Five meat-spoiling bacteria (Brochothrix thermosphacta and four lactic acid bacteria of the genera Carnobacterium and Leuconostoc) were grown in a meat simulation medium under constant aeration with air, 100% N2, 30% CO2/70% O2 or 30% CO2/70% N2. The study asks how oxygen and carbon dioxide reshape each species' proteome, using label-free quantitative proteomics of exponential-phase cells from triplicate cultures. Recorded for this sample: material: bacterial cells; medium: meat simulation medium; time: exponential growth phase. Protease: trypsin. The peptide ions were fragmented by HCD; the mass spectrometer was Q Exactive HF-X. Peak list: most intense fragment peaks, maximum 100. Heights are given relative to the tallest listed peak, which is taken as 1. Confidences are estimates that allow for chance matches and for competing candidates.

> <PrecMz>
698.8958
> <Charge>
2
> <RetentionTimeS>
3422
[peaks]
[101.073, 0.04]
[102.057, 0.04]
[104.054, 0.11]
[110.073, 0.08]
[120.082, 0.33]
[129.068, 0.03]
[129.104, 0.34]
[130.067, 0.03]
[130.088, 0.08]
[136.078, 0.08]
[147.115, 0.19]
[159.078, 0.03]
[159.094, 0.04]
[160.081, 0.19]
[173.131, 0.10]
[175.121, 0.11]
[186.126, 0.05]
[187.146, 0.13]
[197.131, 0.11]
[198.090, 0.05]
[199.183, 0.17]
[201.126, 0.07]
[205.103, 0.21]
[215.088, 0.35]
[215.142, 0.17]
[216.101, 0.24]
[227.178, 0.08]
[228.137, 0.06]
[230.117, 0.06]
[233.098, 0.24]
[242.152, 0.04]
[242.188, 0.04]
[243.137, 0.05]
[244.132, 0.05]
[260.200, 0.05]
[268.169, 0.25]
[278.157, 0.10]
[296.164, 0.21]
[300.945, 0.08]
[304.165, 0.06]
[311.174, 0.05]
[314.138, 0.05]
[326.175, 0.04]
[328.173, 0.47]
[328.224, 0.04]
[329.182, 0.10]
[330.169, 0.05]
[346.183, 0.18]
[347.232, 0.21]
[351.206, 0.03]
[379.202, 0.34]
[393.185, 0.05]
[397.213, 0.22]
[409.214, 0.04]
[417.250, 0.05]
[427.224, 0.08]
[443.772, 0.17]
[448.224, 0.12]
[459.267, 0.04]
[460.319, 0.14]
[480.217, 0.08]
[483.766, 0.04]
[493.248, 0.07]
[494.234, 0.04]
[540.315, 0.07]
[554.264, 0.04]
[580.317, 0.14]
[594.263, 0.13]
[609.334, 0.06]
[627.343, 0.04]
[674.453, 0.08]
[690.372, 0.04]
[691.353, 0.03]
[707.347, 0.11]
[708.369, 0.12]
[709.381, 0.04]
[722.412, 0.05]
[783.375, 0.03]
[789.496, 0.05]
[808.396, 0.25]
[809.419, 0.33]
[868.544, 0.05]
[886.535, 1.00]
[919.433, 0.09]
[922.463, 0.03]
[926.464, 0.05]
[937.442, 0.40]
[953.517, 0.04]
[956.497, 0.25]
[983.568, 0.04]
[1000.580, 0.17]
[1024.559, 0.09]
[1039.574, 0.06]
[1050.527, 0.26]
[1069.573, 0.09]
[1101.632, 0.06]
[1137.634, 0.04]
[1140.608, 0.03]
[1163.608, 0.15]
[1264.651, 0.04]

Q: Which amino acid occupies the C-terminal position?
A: The residue is lysine (K).

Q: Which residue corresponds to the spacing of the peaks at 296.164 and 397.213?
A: The gap is 101.049, which matches threonine (T), residue mass 101.048.

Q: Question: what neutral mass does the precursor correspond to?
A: 1395.777 Da, which is the difference m/z − 1.00728 multiplied by 2.

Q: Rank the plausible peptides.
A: [Gln->pyro-Glu]-QAITNPDTIISIK (secure)

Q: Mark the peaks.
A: y1 (147.12), y2 (260.20), y3 (347.23), y4 (460.32), y6 (674.45), y8 (886.54), y8++ (443.77), y9 (1000.58), y10 (1101.63), b3 (296.16), b4 (397.21), y1-H2O (129.10), y1-NH3 (130.09), y2-H2O (242.19), b3-H2O (278.16), b4-H2O (379.20), b5-H2O (493.25), b5-NH3 (494.23), a3 (268.17), int PDT (314.14), int TII (328.22), int DTI (330.17), int PDTI (427.22), int PDTIIS (627.34), immonium Q (101.07)
Likely co-fragmented peptide: MTLLETLNSDMK, 2+, precursor 698.35. Ions: b2 (233.10), b3 (346.18), y3 (393.19), b4 (459.27), y4 (480.22), y5 (594.26), y6 (707.35), y7 (808.40), y8 (937.44), y9 (1050.53), y10 (1163.61)